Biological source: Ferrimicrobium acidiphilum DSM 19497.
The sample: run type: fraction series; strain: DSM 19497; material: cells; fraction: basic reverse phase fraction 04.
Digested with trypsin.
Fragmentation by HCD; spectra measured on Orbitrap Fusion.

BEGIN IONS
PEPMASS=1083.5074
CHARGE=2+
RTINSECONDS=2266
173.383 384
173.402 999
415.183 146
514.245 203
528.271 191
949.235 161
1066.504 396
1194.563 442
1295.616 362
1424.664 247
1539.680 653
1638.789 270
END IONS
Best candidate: LDLGEVDETGASFEENAELK (very likely)
Elemental formula: C92H144N22O38; Share of listed intensity explained: 55%; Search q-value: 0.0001; Protein: dITP/XTP pyrophosphatase (FEAC_12250, A0A0D8FUX7); Taxon: Ferrimicrobium acidiphilum; Neutral mass: 2165.000 Da
Fragment assignments: y14 = 1539.680; y11 = 1194.563; y9 = 1066.504; y12 = 1295.616; y13 = 1424.664; b5 = 528.271; internal DLGE = 415.183